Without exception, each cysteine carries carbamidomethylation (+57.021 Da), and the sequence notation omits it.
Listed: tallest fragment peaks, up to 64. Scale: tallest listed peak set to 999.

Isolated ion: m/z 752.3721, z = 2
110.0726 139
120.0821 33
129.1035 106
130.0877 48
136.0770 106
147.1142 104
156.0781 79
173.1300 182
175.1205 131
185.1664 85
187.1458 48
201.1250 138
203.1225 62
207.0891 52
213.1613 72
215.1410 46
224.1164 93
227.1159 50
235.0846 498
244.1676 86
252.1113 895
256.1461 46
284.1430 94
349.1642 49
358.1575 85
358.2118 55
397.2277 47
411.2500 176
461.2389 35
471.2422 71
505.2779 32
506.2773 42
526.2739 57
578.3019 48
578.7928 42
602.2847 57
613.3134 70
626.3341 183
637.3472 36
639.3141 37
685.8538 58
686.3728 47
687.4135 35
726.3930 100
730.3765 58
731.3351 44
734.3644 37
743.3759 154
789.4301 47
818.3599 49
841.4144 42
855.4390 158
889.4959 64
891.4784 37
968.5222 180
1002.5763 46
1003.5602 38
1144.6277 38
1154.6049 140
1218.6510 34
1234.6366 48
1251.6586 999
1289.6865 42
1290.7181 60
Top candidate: NHPWLELSDVHR with an M+1 precursor, probability 90%
Modifications: none
Elemental formula: C67H99N21O19
Calculated monoisotopic mass: 1501.7426 Da
Intensity explained: 67%
Backbone bonds with an ion: 9 of 11
Source protein: Polymerase delta-interacting protein 2 (POLDIP2, Q9Y2S7)
Precursor neutral mass: 1502.730 Da (M+1 peak)
Residues the ladder does not order: N1-H2, V10-H11
Identified fragments: 110.0726 [imm. H] | 173.1300 [LS-CO internal] | 175.1205 [y1] | 201.1250 [LS internal] | 224.1164 [a2] | 235.0846 [b2-NH3] | 252.1113 [b2] | 256.1461 [PW-CO internal] | 284.1430 [PW internal] | 349.1642 [b3] | 397.2277 [PWL internal] | 411.2500 [y3] | 526.2739 [y4] | 613.3134 [y5] | 626.3341 [y10++] | 685.8538 [y11-H2O++] | 726.3930 [y6] | 743.3759 [precursor-NH3++] | 855.4390 [y7] | 968.5222 [y8] | 1154.6049 [y9] | 1234.6366 [y10-NH3] | 1251.6586 [y10]

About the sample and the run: Sample origin: Homo sapiens. Protease for the digest: trypsin. For these spectra the fragmentation method was HCD.